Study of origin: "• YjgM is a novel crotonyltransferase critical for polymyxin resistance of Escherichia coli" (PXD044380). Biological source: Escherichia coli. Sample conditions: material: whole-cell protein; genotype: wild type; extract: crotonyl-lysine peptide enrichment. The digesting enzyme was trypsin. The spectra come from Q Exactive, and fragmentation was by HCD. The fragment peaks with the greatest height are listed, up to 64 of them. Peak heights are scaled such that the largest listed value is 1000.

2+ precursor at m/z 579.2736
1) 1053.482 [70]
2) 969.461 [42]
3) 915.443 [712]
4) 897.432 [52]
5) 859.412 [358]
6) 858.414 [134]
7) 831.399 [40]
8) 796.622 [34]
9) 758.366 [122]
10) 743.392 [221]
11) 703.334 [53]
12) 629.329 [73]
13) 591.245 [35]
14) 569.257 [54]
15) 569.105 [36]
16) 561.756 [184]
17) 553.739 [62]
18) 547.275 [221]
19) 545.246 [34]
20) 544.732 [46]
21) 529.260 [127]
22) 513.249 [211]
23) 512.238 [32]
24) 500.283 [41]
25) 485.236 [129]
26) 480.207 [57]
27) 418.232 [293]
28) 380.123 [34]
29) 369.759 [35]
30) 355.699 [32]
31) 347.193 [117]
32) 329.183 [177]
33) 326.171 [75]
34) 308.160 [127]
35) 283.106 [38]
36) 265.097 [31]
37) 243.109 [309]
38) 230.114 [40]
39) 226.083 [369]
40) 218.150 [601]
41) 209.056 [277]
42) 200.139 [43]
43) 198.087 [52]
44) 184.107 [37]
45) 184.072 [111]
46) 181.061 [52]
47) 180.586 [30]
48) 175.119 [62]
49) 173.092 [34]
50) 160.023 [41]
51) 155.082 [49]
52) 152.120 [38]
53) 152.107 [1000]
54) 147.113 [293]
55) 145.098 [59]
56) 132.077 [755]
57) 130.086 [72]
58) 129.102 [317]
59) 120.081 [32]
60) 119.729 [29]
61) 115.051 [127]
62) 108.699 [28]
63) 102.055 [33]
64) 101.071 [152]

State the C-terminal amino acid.
The residue is lysine (K).

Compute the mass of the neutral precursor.
From (m/z − 1.00728) × 2 we get 1156.533 Da.

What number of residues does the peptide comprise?
Length: 10 residues.

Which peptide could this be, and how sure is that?
NQGDK[Crotonyl]EAEAK [very strong, 99%]

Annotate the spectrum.
147.113 -> y1, 218.150 -> y2, 347.193 -> y3, 418.232 -> y4, 547.275 -> y5, 743.392 -> y6, 858.414 -> y7, 915.443 -> y8, 243.109 -> b2, 129.102 -> y1-H2O, 130.086 -> y1-NH3, 200.139 -> y2-H2O, 329.183 -> y3-H2O, 529.260 -> y5-H2O, 897.432 -> y8-H2O, 513.249 -> y9-H2O^2, 226.083 -> b2-NH3, 283.106 -> b3-NH3, 308.160 -> int K[Crotonyl]E-H2O, 326.171 -> int K[Crotonyl]E, 512.238 -> int DK[Crotonyl]EA, 101.071 -> imm Q, 102.055 -> imm E

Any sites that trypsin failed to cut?
Zero missed sites.

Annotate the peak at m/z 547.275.
m/z: 547.275 | Ion: y5 | Description: the last 5 residues (EAEAK), charge 1+